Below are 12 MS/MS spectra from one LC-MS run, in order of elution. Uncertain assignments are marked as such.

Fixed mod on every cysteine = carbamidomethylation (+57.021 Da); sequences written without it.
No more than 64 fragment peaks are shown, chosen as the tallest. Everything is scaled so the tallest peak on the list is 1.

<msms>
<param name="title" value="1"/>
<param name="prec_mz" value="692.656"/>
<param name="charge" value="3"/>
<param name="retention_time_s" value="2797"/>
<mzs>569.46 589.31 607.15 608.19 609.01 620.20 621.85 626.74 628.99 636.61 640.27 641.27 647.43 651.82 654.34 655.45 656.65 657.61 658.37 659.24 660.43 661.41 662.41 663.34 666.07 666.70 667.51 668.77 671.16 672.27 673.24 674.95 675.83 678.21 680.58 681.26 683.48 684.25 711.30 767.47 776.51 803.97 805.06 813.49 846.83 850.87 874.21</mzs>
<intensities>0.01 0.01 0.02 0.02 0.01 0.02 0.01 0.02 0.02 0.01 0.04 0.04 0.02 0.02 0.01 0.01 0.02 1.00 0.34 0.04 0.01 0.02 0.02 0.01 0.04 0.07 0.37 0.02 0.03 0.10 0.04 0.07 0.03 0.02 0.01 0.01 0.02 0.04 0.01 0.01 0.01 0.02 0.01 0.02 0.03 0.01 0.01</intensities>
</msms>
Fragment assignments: no ion series assigned
Hits: no confident match
Measured neutral mass: 2074.946 Da

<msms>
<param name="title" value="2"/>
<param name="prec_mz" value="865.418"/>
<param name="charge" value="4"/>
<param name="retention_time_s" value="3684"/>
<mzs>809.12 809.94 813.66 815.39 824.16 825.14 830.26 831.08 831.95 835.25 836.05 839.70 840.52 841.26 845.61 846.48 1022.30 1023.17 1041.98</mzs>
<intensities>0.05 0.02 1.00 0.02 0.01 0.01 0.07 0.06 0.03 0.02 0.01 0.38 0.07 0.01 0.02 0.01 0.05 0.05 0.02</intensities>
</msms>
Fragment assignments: no ion series assigned
Hits: unknown
Measured neutral mass: 3457.643 Da

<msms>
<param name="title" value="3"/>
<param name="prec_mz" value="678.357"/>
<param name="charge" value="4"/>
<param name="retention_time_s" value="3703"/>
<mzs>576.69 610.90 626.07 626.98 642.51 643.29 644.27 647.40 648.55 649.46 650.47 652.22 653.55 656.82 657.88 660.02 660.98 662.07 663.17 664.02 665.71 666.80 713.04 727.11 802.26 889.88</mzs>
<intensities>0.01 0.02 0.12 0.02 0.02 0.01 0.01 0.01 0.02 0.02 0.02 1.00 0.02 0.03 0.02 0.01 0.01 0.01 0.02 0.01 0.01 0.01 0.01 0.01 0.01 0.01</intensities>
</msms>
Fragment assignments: no ion series assigned
Hits: unknown
Measured neutral mass: 2709.399 Da

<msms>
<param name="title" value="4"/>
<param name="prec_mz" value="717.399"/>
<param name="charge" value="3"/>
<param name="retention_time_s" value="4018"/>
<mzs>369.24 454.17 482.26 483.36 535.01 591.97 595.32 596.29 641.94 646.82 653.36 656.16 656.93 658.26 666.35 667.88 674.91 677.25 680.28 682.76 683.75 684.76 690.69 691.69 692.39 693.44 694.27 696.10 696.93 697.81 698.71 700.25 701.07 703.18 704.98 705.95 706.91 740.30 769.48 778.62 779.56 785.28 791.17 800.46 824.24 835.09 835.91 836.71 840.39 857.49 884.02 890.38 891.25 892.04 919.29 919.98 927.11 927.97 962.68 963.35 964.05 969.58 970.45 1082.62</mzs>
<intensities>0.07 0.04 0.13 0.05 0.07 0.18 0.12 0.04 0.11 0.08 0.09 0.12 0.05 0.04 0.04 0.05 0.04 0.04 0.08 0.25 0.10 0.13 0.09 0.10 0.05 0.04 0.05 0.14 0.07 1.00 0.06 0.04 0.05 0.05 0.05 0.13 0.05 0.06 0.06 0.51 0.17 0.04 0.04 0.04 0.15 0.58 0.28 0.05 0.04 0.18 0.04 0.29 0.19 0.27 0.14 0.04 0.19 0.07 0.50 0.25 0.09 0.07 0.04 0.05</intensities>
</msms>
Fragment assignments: 656.16 is y6 | 785.28 is y7 | 778.62 is y16^2 | 835.09 is y17^2 | 919.98 is y19^2 | 969.58 is y20^2 | 482.26 is b5 | 595.32 is b6 | 1082.62 is b12 | 483.36 is b5+i | 596.29 is b6+i
Hits:
  VIVIGIGNSGGDLAVEISHTAK - 0.90
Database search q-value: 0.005
Measured neutral mass: 2149.175 Da

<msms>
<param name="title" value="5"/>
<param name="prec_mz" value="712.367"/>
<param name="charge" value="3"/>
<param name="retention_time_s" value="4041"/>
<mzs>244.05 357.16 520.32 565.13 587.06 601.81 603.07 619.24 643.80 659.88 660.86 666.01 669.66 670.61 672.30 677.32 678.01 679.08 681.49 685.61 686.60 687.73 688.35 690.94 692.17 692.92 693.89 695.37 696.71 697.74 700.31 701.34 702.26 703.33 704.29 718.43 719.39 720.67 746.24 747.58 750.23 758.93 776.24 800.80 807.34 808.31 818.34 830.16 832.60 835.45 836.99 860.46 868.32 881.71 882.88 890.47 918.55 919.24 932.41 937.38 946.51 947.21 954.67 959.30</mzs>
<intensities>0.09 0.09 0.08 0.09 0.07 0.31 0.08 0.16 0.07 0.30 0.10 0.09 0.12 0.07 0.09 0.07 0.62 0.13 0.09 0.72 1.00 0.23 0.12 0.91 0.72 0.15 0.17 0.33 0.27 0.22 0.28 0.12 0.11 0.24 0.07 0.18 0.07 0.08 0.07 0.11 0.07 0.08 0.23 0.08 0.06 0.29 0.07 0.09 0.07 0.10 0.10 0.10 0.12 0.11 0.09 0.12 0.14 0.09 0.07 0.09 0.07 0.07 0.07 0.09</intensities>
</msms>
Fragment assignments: 244.05 is y2 | 357.16 is y3 | 520.32 is y4 | 619.24 is y5 | 718.43 is y6 | 932.41 is y8 | 918.55 is y16^2 | 959.30 is b8 | 659.88 is b11^2 | 758.93 is b13^2 | 808.31 is b14^2 | 946.51 is b16^2 | 700.31 is b12-18^2 or y6-18 | 703.33 is y12^2 or a6 | 719.39 is y6+i
Hits:
  WISKDTLDEDDVVVYIPK - 0.95
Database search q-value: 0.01
Measured neutral mass: 2134.079 Da

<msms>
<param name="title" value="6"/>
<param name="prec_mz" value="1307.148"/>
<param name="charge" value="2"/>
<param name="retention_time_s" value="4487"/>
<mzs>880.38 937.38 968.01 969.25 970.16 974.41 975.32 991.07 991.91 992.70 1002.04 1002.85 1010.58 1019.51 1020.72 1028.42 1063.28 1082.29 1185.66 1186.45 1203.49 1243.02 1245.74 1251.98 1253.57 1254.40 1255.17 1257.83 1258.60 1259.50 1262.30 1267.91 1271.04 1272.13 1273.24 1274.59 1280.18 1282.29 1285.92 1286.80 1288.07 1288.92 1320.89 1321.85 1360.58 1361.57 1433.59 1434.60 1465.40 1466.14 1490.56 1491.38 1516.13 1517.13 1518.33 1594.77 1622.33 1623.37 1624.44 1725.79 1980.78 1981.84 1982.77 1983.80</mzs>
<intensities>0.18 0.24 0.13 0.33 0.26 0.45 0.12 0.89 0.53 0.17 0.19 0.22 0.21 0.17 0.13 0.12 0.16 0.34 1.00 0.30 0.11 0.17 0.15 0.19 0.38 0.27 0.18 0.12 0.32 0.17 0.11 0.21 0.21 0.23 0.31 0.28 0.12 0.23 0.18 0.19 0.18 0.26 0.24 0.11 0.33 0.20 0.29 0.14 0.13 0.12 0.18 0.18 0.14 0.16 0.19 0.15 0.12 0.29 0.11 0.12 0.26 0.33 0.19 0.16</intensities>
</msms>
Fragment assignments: 1253.57 is y11 | 880.38 is b8 | 937.38 is b9 | 1245.74 is b12 | 1360.58 is b13 | 1185.66 is b22^2 | 1490.56 is b14-17 | 1254.40 is y11+i | 1361.57 is b13+i | 1491.38 is b14-17+i
Hits:
  ERIPEALAGPPNDFGLFLSDDDPK - 0.90
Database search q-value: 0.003
Measured neutral mass: 2612.281 Da

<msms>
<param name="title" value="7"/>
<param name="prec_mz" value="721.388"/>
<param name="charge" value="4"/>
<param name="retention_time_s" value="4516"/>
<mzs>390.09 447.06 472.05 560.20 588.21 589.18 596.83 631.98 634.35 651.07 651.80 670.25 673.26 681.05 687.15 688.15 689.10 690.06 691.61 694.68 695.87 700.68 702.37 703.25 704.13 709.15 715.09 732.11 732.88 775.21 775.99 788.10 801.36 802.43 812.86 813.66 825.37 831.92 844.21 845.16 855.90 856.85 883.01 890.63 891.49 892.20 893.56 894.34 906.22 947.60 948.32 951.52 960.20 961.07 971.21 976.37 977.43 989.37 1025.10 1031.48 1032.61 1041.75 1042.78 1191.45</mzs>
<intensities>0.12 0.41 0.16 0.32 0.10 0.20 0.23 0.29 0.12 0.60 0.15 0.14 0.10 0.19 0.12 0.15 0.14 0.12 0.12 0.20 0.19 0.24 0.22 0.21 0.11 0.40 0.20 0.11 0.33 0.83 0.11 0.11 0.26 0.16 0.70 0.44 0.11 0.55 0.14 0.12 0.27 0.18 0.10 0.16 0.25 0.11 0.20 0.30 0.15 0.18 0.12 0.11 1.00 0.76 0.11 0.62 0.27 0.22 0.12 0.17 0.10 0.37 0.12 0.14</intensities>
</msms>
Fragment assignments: 390.09 is y4 | 447.06 is y5 | 560.20 is y6 | 688.15 is y7 | 801.36 is y8 | 989.37 is y10 | 687.15 is y14^2 | 947.60 is b18^2 | 976.37 is b19^2 | 651.07 is b19^3 | 1041.75 is b20^2 | 775.21 is b22^3 | 812.86 is b23^3 | 589.18 is b5-18 | 670.25 is b12^2 or y7-18 | 831.92 is b24^3 or y17-18^2 | 802.43 is y8+i
Hits:
  SRPHENVVVSPHGIASILGMLQLGADGK - 0.99
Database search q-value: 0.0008
Measured neutral mass: 2881.523 Da

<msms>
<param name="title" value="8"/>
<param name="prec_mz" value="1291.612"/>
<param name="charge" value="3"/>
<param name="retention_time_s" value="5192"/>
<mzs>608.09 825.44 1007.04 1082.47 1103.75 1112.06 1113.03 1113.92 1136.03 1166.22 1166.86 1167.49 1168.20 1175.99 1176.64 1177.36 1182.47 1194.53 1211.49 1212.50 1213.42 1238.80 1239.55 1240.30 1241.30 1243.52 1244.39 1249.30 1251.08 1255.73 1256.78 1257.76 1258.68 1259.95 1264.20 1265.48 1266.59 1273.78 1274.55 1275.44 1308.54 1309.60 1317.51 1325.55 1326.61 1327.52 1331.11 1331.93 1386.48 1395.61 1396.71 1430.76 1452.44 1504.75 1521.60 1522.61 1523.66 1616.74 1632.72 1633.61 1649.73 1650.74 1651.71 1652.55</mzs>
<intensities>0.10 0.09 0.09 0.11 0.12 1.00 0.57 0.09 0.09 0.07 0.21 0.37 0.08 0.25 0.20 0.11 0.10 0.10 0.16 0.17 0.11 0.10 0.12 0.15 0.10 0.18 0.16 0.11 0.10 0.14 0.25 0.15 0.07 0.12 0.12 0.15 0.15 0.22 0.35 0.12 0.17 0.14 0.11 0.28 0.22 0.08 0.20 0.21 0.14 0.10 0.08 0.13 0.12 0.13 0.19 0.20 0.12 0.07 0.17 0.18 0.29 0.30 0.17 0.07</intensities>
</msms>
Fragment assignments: 608.09 is y5 | 1182.47 is y10 | 1239.55 is y11 | 1386.48 is y12 | 1007.04 is y17^2 | 1112.06 is y19^2 | 1175.99 is y20^2 | 1274.55 is y22^2 | 1331.11 is y23^2 | 1395.61 is y24^2 | 1452.44 is y25^2 | 1082.47 is b9 | 1211.49 is b10 | 1325.55 is b11 | 1521.60 is b13 | 1649.73 is b14 | 825.44 is b14^2 | 1243.52 is b21^2 | 1317.51 is b22^2 | 1194.53 is b10-17 | 1504.75 is b13-17 | 1632.72 is b28^2 or b14-17 | 1326.61 is b11+i | 1522.61 is b13+i | 1650.74 is b14+i
Hits:
  QLETVRELLENPVQPINDM[Oxidation]SYFGCLDSVMENSK selected as M+1 - 0.65
  ELETVRELLENPVQPINDM[Oxidation]SYFGCLDSVMENSK - 0.20
Measured neutral mass: 3871.814 Da (M+1 peak)

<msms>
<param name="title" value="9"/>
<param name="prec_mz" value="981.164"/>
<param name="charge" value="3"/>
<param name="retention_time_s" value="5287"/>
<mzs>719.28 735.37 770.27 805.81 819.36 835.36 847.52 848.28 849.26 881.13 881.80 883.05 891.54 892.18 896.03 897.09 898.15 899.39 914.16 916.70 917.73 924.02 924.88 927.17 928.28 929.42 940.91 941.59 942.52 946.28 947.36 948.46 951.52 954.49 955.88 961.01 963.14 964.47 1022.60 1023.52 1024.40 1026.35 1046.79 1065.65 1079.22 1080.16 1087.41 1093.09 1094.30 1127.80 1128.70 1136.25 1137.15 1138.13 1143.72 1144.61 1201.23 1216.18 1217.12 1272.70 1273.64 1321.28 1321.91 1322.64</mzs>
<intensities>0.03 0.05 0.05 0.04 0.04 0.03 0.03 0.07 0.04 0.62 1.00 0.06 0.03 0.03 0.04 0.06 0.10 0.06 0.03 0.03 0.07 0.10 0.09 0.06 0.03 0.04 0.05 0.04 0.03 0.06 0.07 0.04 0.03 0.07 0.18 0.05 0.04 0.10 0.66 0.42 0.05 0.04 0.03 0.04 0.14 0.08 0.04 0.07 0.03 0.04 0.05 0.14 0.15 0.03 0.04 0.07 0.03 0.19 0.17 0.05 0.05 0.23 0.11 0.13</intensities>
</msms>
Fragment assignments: 1065.65 is y8 | 1022.60 is y17^2 | 1079.22 is y18^2 | 1136.25 is y19^2 | 1216.18 is y20^2 | 1321.28 is y22^2 | 881.13 is y22^3 | 924.02 is y23^3
Hits:
  GDQPLCNIPIENILAVERLEEESFR - 0.90
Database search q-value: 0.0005
Measured neutral mass: 2940.470 Da

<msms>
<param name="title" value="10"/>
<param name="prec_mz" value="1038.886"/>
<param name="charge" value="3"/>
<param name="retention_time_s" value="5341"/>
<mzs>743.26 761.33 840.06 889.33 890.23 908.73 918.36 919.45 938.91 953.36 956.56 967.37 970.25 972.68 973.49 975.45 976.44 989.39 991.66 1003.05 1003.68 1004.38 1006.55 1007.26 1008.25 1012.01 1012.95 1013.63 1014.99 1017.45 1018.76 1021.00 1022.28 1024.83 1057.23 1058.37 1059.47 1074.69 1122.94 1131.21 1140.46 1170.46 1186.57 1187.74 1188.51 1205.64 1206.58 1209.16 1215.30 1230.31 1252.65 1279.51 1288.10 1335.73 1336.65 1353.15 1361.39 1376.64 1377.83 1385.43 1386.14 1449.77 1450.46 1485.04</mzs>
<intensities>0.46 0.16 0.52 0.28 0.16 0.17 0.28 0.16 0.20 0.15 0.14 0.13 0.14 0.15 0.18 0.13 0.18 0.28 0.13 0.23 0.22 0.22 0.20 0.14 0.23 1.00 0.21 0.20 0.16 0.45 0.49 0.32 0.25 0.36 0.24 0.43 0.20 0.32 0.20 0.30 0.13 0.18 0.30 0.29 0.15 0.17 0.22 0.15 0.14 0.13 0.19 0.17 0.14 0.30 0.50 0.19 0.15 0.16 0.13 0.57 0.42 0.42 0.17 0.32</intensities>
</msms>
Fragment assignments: 743.26 is y7 | 1170.46 is y10 | 1209.16 is y21^2 | 1058.37 is b9 | 908.73 is b16^2 | 1186.57 is b20^2 | 1215.30 is b21^2 | 1335.73 is b23^2 | 1385.43 is b24^2 | 1485.04 is b26^2 | 1059.47 is b9+i
Hits:
  RTVDLLCSIFPSEVAQQLWQGQIVQAK - 0.99
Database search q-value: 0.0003
Measured neutral mass: 3113.636 Da

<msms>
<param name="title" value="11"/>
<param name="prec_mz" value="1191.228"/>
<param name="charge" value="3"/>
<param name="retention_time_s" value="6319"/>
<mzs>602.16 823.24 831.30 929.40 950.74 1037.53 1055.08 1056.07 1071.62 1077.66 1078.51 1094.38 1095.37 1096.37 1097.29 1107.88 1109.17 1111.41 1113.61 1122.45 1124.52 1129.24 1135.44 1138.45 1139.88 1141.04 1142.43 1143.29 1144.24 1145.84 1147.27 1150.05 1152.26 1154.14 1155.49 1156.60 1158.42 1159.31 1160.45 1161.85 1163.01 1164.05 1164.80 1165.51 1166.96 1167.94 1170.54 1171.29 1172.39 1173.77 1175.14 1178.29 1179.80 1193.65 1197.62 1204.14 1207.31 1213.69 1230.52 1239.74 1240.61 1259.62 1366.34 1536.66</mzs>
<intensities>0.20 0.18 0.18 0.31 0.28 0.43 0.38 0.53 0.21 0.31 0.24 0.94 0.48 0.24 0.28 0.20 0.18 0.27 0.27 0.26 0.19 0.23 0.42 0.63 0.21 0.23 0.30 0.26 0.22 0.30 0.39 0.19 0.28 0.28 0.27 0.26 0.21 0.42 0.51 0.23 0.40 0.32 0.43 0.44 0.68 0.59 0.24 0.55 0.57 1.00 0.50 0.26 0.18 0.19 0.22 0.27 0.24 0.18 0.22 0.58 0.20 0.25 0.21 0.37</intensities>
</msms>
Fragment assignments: 823.24 is y6 | 1037.53 is y8 | 1094.38 is y9 | 1536.66 is y13 | 1124.52 is y19^2 | 1147.27 is b20^2 | 1239.74 is b22^2 | 1230.52 is b22-18^2 | 1095.37 is y9+i
Hits:
  LNGTDPEDVIRNAFACFDEEAIGTIQEDYLR - 0.80
  another sequence or form - 0.20
Measured neutral mass: 3570.662 Da

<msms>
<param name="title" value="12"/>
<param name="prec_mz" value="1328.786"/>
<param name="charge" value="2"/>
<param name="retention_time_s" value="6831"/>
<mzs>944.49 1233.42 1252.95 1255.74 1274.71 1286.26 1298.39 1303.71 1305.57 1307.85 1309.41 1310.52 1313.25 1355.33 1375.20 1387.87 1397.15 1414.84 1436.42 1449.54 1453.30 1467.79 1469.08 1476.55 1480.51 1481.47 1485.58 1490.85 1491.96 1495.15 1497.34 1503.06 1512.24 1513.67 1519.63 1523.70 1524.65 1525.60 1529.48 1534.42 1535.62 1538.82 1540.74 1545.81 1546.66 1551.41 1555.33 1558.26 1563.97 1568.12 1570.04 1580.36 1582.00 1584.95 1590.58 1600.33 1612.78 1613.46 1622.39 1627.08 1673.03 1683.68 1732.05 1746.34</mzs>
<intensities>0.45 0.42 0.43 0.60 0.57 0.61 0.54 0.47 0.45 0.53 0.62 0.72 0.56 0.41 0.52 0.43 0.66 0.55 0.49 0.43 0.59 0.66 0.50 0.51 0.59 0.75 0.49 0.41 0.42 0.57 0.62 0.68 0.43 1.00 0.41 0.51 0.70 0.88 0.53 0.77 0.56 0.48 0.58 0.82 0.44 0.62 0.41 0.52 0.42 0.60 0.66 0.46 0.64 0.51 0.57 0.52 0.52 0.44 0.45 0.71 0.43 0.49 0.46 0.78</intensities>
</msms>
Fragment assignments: no ion series assigned
Hits: no reliable match
Measured neutral mass: 2655.557 Da

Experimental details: The protease here was trypsin. Method used for fragmentation: CID. Fragments were measured at unit resolution, so match them within 0.5 m/z.